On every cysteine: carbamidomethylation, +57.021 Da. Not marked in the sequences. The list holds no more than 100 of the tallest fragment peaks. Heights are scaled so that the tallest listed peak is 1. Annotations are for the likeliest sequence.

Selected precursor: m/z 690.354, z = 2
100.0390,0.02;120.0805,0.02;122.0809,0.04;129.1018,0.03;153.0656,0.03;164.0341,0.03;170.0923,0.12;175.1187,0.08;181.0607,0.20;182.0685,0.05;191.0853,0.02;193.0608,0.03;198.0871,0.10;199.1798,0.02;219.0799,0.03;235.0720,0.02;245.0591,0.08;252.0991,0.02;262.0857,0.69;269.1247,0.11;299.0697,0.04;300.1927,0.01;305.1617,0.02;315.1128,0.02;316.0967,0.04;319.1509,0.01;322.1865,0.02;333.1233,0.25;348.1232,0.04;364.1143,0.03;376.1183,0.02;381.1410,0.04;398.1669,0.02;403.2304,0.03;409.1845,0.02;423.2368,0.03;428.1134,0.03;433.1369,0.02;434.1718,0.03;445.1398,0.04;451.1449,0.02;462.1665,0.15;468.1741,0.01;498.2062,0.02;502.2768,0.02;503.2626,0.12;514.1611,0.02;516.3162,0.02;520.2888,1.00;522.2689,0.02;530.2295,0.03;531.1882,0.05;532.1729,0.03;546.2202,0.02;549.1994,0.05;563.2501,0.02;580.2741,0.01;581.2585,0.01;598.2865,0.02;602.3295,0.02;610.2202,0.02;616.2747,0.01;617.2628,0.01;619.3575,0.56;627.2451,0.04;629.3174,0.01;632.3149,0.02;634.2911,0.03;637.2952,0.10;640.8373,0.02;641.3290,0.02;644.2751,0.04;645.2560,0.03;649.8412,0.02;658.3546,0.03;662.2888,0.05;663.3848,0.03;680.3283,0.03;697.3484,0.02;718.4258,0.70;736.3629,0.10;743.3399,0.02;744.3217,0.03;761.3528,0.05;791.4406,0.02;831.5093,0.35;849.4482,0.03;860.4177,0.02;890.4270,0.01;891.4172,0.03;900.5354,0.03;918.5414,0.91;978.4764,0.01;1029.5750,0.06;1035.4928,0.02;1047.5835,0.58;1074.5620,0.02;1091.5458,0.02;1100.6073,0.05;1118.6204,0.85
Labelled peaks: y(1) +R = 175.1187, y(2) +F = 322.1865, y(3) +T = 423.2368, y(4) +P = 520.2888, y(5) +V = 619.3575, y(6) +V = 718.4258, y(7) +L = 831.5093, y(8) +S = 918.5414, y(9) +E = 1047.5835, y(10) +A = 1118.6204, b(2) +NM(+15.99) = 262.0857, b(3) +A = 333.1233, b(4) +E = 462.1665, b(5) +S = 549.1994, b(6) +L = 662.2888, b(7) +V = 761.3528, b(8) +V = 860.4177, y(2)-NH3 = 305.1617, y(4)-H2O = 502.2768, y(4)-NH3 = 503.2626, y(5)-NH3 = 602.3295, y(8)-H2O = 900.5354, y(9)-H2O = 1029.5750, y(10)-H2O = 1100.6073, b(2)-CH4SO = 198.0871, b(2)-NH3 = 245.0591, b(3)-CH4SO = 269.1247, b(3)-H2O = 315.1128, b(3)-NH3 = 316.0967, b(4)-CH4SO = 398.1669, b(4)-NH3 = 445.1398, b(5)-H2O = 531.1882, b(5)-NH3 = 532.1729, b(6)-CH4SO = 598.2865, b(6)-H2O = 644.2751, b(6)-NH3 = 645.2560, b(7)-CH4SO = 697.3484, b(7)-H2O = 743.3399, b(7)-NH3 = 744.3217, a(4) = 434.1718, a(6) = 634.2911, parent-CH4SO(2+) = 658.3546, int(M(+15.99)A-CO) = 191.0853, int(M(+15.99)A) = 219.0799, int(SLV) = 300.1927, int(M(+15.99)AE) = 348.1232, immonium F = 120.0805
Match: NM(+15.99)AESLVVPTFR, 0.99
Modified residues: oxidation on M2; Monoisotopic mass: 1378.6915 Da; Explained intensity: 82%; Bond coverage: 10 of 11; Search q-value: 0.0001

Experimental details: Source organism: Lathyrus oleraceus. The protein sample was treated with trypsin for digestion. For these measurements the instrument was Orbitrap Eclipse.